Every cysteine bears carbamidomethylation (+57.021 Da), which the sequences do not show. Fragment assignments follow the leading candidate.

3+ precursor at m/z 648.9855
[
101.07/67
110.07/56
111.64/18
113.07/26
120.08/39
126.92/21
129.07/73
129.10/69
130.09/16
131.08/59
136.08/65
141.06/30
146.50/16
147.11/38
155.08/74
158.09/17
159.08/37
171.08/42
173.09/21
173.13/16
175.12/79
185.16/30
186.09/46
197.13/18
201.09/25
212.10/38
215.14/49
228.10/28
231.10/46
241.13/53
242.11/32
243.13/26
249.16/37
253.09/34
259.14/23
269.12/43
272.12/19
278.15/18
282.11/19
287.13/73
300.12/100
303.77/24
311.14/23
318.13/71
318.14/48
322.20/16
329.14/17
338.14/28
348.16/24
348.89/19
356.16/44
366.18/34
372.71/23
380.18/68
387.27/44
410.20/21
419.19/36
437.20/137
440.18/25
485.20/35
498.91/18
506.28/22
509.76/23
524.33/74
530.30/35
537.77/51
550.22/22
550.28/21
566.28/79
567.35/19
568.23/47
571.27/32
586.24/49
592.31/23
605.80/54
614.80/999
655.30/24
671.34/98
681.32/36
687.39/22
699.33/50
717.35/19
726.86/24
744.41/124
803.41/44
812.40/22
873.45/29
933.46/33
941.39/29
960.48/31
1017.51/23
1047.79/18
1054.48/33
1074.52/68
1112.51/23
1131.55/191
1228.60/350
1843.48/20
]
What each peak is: y1 +R (175.12), y3 +VL (387.27), y4 +H (524.33), y5 +Y (687.39), y6 +G (744.41), y6^2+ (372.71), y7 +E (873.45), y8 +S (960.48), y9 +G (1017.51), y10 +G (1074.52), y10^2+ (537.77), y11 +G (1131.55), y11^2+ (566.28), y12 +P (1228.60), y12^2+ (614.80), y13^2+ +I (671.34), b2 +GA (129.07), b3 +G (186.09), b4 +T (287.13), y12-H2O^2+ (605.80), y14-H2O^2+ (726.86), b4-H2O (269.12), b5-H2O (356.16), b7-H2O (586.24), b8-H2O (699.33), b13-H2O (1054.48), a2 (101.07), a3 (158.09), a4 (259.14), internal GT-CO (131.08), internal GT-H2O (141.06), internal PG (155.08), internal GT (159.08), internal PGG (212.10), internal EI-CO (215.14), internal TE (231.10), internal EI (243.13), internal STE-H2O (300.12), internal STE (318.13), internal PGGGSE (485.20), immonium H (110.07), immonium Y (136.08)
Hits:
#1 GAGTSTEIPGGGSEGYHVLR [0.99]
Formula: C82H129N25O30; Precursor mass error: +0.5 ppm; Intensity explained: 68%; Bonds covered: 15 of 19

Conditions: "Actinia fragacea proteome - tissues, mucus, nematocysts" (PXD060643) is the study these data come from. Origin (species): Actinia fragacea. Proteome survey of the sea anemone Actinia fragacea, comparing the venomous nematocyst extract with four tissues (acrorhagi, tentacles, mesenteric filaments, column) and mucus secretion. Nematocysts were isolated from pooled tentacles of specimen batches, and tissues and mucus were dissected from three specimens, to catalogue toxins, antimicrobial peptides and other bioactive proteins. The digesting enzyme was trypsin. Instrument = Q Exactive HF.